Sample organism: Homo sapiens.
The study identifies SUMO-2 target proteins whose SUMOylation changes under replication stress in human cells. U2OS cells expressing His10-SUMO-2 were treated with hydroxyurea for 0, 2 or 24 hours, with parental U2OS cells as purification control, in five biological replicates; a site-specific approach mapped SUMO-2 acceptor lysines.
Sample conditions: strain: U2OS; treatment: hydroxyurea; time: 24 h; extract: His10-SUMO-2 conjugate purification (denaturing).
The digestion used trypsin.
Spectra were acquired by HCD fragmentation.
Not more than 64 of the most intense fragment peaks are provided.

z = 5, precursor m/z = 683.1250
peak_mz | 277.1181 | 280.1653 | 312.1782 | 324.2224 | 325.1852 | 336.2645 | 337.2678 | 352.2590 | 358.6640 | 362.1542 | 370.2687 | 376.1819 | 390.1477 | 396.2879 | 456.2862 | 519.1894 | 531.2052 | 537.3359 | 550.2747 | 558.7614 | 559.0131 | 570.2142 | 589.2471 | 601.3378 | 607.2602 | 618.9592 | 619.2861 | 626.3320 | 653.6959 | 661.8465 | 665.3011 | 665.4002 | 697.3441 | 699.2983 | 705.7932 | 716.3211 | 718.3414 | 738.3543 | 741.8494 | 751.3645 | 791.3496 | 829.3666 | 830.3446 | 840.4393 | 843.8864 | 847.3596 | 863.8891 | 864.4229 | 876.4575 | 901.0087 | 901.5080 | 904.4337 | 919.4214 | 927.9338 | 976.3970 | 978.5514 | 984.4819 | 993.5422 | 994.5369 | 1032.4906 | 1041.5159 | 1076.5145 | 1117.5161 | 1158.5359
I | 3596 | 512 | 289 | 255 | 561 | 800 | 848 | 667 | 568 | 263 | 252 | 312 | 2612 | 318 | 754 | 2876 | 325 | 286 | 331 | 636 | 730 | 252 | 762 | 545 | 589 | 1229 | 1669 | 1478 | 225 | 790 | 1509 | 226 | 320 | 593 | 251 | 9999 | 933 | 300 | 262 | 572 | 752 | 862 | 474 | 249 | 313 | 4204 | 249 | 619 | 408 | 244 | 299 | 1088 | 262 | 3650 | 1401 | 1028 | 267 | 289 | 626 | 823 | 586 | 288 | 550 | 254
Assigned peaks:
- 550.2747: y4
- 697.3441: y5 +F
- 1117.5161: y9
- 741.8494: y12 2+ +HDL
- 843.8864: y14 2+ +GF
- 927.9338: y16 2+ +PA
- 618.9592: y16 3+
- 984.4819: y17 2+ +I
- 1076.5145: y19 2+ +PS
- 791.3496: b7
- 904.4337: b8 +I
- 1032.4906: b9 +Q
- 919.4214: y16-NH3 2+
- 840.4393: b8-CH4SO
Plausible peptides:
1) DAM(+15.99)GRPFIQNNPSIPAGFHDLGFTDFSC(+57.02)RK [0.90]
Modifications: oxidation on M3 and carbamidomethylation on C28; Molecular formula: C150H223N43O45S2; Precursor error: -1.1 ppm; Explained intensity: 17%; Bonds covered: 11 of 29; Protein match: Ras-responsive element-binding protein 1 (RREB1, Q92766); Order taken from the database: D1-F7, P12-S13, P15-A16, G17-F18, H19-L21, G22-D25, S27-K30